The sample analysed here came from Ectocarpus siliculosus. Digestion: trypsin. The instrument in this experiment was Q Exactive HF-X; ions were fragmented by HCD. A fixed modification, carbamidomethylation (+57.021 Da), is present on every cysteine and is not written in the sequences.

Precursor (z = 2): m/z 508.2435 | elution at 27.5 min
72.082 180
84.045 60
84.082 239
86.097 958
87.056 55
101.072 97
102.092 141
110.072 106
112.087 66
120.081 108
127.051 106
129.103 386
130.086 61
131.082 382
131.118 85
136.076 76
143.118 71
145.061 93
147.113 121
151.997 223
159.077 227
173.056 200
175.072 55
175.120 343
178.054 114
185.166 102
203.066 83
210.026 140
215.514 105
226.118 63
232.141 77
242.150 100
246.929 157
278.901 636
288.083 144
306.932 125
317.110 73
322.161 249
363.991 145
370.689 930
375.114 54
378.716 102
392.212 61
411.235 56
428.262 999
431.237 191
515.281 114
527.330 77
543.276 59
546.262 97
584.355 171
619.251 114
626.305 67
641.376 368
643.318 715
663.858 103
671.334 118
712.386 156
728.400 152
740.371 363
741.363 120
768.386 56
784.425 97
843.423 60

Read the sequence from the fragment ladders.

The uncharged mass of the precursor at m/z 508.2435 (2+) is 1014.472 Da.

y series, C-terminal residue first, counted from water plus a proton (19.018):
y1 175.120: +156.102 = R
y2 232.141: +57.021 = G
y4 428.262: +196.121 = possibly P + V
y5 527.330: +99.068 = V
y6 584.355: +57.025 = G
y7 641.376: +57.021 = G
y8 728.400: +87.024 = S
y9 843.423: +115.023 = D
Last y ion to whole peptide (MH+): 172.06 = possibly D + G

b series (read from the N-terminus; start 1.007, a proton):
b2 173.056: +172.049 = possibly D + G
b3 288.083: +115.027 = D
b4 375.114: +87.031 = S

Reading, N- to C-terminus: [172.049]DSGGV[196.121]GR (unresolved stretches are given as masses).

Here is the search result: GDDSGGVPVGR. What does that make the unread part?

172.049 Da is GD, whose residues add up to 172.048.
196.121 Da is PV, whose residues add up to 196.121.
Whole peptide: calculated 1014.473 Da, measured 1014.472.

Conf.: near certain, 99%
Ions assigned:
ion	m/z
immonium V	72.082
immonium R-NH3	112.087
a2+	145.061
b2+	173.056
y1+	175.120
y2+	232.141
b3+	288.083
int DSGG	317.110
b4+	375.114
y4-NH3+	411.235
y4+	428.262
y5+	527.330
y6+	584.355
y7+	641.376
y8+	728.400
y9+	843.423